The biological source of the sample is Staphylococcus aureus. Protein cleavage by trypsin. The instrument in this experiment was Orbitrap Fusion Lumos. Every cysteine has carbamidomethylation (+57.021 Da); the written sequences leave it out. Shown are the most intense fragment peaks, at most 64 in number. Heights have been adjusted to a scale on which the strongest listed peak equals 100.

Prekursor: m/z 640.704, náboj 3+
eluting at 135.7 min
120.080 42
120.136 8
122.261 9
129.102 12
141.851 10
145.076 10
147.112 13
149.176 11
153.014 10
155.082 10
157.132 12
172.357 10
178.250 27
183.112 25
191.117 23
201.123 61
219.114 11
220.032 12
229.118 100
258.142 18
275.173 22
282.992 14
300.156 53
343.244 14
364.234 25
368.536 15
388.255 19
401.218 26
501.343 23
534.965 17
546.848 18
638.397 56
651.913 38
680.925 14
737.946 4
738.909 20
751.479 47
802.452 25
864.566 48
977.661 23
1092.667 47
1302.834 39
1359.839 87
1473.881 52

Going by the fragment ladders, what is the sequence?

A precursor at m/z 640.704 with charge 3+ means a neutral mass of 1919.090 Da.

y series, read from the C-terminus, beginning at water plus a proton (19.018):
y1 147.112: +128.094 = K
y2 275.173: +128.061 = Q
y3 388.255: +113.082 = L/I
y4 501.343: +113.088 = L/I
y5 638.397: +137.054 = H
y6 751.479: +113.082 = L/I
y7 864.566: +113.087 = L/I
y8 977.661: +113.095 = L/I
y 1302.834: +325.173 = a gap, not read here
y 1359.839: +57.005 = G
y 1473.881: +114.042 = N
From the end of the y ladder to the whole peptide (MH+): 446.22 = a gap, not read here

Beginning at a proton (1.007), read the b ions from the N-terminus:
b2 229.118: +228.111 = a gap that fits D + L/I, or E + V, or M + P (order open)
b3 300.156: +71.038 = A

Joining the ladders at b 300.156 and y 1473.881: 147.07 = F

Partial sequence: <228.111>AFNG<325.173>LLLHLLQK. I and L are not distinguished.

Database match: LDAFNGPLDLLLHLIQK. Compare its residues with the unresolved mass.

LD accounts for the 228.111 gap (calc. 228.111).
PLD accounts for the 325.173 gap (calc. 325.164).
Peptide mass: 1919.088 Da (calculated).

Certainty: almost certain
Fragment annotation: 120.080 immonium F, 129.102 y1-H2O, 147.112 y1, 155.082 int(GP), 191.117 int(AF-CO), 201.123 a2, 219.114 int(AF), 229.118 b2, 258.142 y2-NH3, 275.173 y2, 300.156 b3, 364.234 int(LLH), 388.255 y3, 501.343 y4, 546.848 y9^2, 638.397 y5, 651.913 y11^2, 751.479 y6, 802.452 y14-NH3^2, 864.566 y7, 977.661 y8, 1092.667 y9, 1302.834 y11, 1359.839 y12, 1473.881 y13